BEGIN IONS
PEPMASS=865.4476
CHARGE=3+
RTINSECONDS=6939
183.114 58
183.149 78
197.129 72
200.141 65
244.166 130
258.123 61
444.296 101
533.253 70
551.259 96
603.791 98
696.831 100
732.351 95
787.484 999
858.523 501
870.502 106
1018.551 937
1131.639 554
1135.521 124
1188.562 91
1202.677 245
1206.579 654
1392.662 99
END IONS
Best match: EGVQHPISESAAWALC[Carbamidomethyl]APFVGLVR
Probability correct: 90%
PTMs: carbamidomethylation on C16
Formula: C117H180N32O33S
Monoisotopic mass: 2593.3111 Da
Backbone bonds with an ion: 8 of 23
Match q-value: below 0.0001
Source protein: Uncharacterized protein (Pden_0346, A1AYW6)
Protein positions: 56-79
Species: Paracoccus denitrificans
Precursor neutral mass: 2593.321 Da
Peak labels:
444.296  y4
787.484  y7
858.523  y8
1018.551  y9
1131.639  y10
1202.677  y11
551.259  b5
1206.579  b12
603.791  b12^2
1392.662  b13
696.831  b13^2
732.351  b14^2
533.253  b5-18
1188.562  b12-18
258.123  internal AW

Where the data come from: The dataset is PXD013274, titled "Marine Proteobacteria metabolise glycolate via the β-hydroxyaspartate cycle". Species: Paracoccus denitrificans PD1222. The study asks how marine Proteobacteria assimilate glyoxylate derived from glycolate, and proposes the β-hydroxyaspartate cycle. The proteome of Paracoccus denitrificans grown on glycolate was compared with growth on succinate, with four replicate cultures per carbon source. Conditions of this sample: strain: PD1222; material: cells; time: mid-exponential phase; extract: SDS lysate, tryptic peptides (SP3). The digest was prepared with trypsin. Instrument of acquisition: Q Exactive.